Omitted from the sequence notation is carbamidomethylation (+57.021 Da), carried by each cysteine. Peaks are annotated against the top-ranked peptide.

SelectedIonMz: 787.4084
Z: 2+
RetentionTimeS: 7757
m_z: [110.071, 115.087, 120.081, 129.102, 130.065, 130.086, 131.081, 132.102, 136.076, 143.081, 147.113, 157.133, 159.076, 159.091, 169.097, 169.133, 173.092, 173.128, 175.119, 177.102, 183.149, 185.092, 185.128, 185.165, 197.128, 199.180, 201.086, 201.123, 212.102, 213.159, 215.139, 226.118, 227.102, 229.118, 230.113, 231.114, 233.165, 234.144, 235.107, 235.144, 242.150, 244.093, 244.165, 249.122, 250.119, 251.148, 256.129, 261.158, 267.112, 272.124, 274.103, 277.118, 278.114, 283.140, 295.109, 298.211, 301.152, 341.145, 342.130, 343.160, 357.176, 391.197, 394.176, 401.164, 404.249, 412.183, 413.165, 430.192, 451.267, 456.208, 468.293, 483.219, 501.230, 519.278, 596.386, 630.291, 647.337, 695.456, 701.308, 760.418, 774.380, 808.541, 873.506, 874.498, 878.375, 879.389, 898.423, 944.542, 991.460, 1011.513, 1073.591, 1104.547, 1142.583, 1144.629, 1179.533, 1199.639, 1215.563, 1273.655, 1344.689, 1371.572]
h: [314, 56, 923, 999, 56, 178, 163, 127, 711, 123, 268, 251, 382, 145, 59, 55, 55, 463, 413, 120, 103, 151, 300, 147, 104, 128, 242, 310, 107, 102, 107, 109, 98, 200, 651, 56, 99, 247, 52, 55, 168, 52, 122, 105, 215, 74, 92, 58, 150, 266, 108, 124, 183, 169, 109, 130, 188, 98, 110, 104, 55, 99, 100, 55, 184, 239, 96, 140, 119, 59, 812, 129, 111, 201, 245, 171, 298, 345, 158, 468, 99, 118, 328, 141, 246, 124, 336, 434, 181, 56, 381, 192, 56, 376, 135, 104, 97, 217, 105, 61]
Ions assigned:
147.113 y1
234.144 y2
404.249 y4
519.278 y5
647.337 y6
760.418 y7
873.506 y8
944.542 y9
1073.591 y10
1144.629 y11
1273.655 y12
1344.689 y13
159.076 b2
230.113 b3
301.152 b4
430.192 b5
501.230 b6
701.308 b8
129.102 y1-H2O
130.086 y1-NH3
212.102 b3-H2O
283.140 b4-H2O
412.183 b5-H2O
483.219 b6-H2O
131.081 a2
272.124 internal AAE
298.211 internal AIL
343.160 internal AAAE
357.176 internal LQD
401.164 internal AEAE
231.114 b3 iso1
Assignment: SAAAEAEAILQDAVSK
Posterior probability: 99%
Mods: none | Precursor mass error: +1.7 ppm | Bond coverage: 13 of 15 | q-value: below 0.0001 | Protein match: Huntingtin-interacting protein 1-related protein (Hip1r, Q9JKY5) | Residues: 626-641

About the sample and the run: Organism(s): Mus musculus. Conditions of this sample: material: whole brain; genotype: microglia-specific Grb2 knockout (Cx3cr1-Cre Grb2 fl/fl); health: hydrocephalus. Protease for the digest: trypsin. Peptides were fragmented with HCD and the spectra were recorded on Q Exactive Plus.